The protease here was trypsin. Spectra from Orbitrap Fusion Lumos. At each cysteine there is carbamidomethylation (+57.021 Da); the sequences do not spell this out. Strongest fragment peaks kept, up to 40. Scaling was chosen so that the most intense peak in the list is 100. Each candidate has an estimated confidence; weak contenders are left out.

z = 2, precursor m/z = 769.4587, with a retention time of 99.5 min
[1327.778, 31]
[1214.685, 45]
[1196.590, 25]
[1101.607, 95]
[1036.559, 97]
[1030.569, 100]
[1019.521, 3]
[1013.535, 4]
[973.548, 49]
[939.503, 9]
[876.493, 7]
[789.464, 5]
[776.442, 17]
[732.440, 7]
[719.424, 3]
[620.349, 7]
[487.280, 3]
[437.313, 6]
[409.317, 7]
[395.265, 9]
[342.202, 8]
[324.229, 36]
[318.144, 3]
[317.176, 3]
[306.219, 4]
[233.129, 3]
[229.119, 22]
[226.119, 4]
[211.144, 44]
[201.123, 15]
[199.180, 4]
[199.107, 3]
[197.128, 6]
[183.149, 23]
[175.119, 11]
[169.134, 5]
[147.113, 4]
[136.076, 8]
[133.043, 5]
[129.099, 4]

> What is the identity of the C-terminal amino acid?
R = arginine.

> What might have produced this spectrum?
  LPLLAGPSGPIVFTR, very high, 99%

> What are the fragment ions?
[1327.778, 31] [y13]
[1214.685, 45] [y12]
[1196.590, 25] [?]
[1101.607, 95] [y11]
[1036.559, 97] [?]
[1030.569, 100] [y10]
[1019.521, 3] [?]
[1013.535, 4] [y10-NH3]
[973.548, 49] [y9]
[939.503, 9] [?]
[876.493, 7] [y8]
[789.464, 5] [y7]
[776.442, 17] [?]
[732.440, 7] [y6]
[719.424, 3] [?]
[620.349, 7] [?]
[487.280, 3] [y9(2+)]
[437.313, 6] [b4]
[409.317, 7] [a4]
[395.265, 9] [internal-PLLA]
[342.202, 8] [?]
[324.229, 36] [b3]
[318.144, 3] [?]
[317.176, 3] [?]
[306.219, 4] [b3-H2O]
[233.129, 3] [?]
[229.119, 22] [?]
[226.119, 4] [internal-AGP]
[211.144, 44] [b2]
[201.123, 15] [?]
[199.180, 4] [?]
[199.107, 3] [?]
[197.128, 6] [?]
[183.149, 23] [a2]
[175.119, 11] [y1]
[169.134, 5] [?]
[147.113, 4] [?]
[136.076, 8] [?]
[133.043, 5] [?]
[129.099, 4] [?]

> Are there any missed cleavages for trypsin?
No missed sites.

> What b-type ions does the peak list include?
b2, b3 and b4.